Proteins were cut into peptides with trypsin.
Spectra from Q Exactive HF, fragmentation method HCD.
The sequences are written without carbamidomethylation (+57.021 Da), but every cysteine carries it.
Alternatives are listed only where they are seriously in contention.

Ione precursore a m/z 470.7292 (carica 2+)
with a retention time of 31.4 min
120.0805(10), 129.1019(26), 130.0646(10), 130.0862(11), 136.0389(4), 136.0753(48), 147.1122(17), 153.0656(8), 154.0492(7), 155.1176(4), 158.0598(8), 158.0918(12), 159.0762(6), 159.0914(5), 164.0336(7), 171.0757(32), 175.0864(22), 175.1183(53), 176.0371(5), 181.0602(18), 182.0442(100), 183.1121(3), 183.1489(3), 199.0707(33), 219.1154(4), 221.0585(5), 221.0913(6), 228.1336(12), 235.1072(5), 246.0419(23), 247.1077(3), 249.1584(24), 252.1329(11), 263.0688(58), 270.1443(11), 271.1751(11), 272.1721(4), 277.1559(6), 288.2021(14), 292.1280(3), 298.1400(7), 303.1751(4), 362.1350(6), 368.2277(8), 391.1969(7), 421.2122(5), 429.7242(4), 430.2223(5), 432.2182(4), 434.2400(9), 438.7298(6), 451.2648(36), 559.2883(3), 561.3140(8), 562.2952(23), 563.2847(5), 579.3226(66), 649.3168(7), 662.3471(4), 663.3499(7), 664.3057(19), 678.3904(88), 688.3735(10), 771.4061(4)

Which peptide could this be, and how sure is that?
DM(ox)VQYLR, probability 99%

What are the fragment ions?
| m/z | ion |
|---|---|
| 175.1183 | y_1 |
| 288.2021 | y_2 |
| 451.2648 | y_3 |
| 579.3226 | y_4 |
| 678.3904 | y_5 |
| 263.0688 | b_2 |
| 362.1350 | b_3 |
| 158.0918 | y_1-NH3 |
| 271.1751 | y_2-NH3 |
| 434.2400 | y_3-NH3 |
| 561.3140 | y_4-H2O |
| 562.2952 | y_4-NH3 |
| 199.0707 | b_2-CH4SO |
| 298.1400 | b_3-CH4SO |
| 438.7298 | prec-CH4SO(2+) |
| 219.1154 | int M(ox)V-CO |
| 228.1336 | int VQ |
| 247.1077 | int M(ox)V |
| 249.1584 | int YL-CO |
| 277.1559 | int YL |
| 292.1280 | int QY |
| 391.1969 | int VQY |
| 136.0753 | Y immonium |